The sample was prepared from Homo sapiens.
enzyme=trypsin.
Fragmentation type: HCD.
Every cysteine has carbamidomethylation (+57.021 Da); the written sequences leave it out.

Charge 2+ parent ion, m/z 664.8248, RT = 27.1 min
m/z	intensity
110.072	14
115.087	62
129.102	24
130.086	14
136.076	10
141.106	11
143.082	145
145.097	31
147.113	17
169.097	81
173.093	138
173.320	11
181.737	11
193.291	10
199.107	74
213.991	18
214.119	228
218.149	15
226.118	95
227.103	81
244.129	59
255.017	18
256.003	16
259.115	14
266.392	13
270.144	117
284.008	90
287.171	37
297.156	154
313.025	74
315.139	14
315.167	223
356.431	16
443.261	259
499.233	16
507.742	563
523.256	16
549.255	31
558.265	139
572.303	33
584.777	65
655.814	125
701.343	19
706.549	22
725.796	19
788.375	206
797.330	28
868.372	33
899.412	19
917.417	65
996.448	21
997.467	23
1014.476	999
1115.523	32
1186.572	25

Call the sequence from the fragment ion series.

For the precursor at m/z 664.8248 in charge state 2+, the neutral mass is 1327.635 Da.

y ions, from the C-terminus, starting at water plus a proton (19.018):
y1 147.113: +128.095 = K
y2 218.149: +71.036 = A
y4 443.261: +225.112 = a gap consistent with P + Q
y5 572.303: +129.042 = E
y6 701.343: +129.040 = perhaps E
y7 788.375: +87.032 = S
y8 917.417: +129.042 = E
y9 1014.476: +97.059 = P
y10 1115.523: +101.047 = T
y11 1186.572: +71.049 = A
From the last y ion up to MH+: 142.07 = perhaps A + A

b series, N-terminal end first, starting from the mass of a proton (1.007):
b2 143.082: +142.075 = perhaps A + A
b3 214.119: +71.037 = A
b4 315.167: +101.048 = T

The steps fix <142.075>ATPES<129.040>E<225.112>AK, where a mass stands for residues that they leave open.

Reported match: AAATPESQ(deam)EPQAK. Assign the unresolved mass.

142.075 = AA (calculated 142.074)
129.040 = Q(deam) (calculated 129.043)
225.112 = PQ (calculated 225.111)
Total: 1327.626 Da calculated, 1327.635 Da from the precursor.

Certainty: strong, 90%
Assigned peaks:
1014.476  y9
507.742  y9++
443.261  y4
214.119  b3
315.167  b4
788.375  y7
297.156  b4-H2O
143.082  b2
558.265  y10++
173.093  int AT
655.814  p-H2O++
270.144  int ATP
226.118  int PQ
227.103  int PE
199.107  int TP
917.417  y8
584.777  y11-H2O++
115.087  a2
244.129  int AAT
287.171  a4
572.303  y5
868.372  b9-H2O
1115.523  y10
145.097  int AT-CO
549.255  y10-H2O++
1186.572  y11
129.102  y1-H2O
899.412  y8-H2O
701.343  y6
147.113  y1
499.233  y9-NH3++
523.256  b6-H2O
218.149  y2
130.086  y1-NH3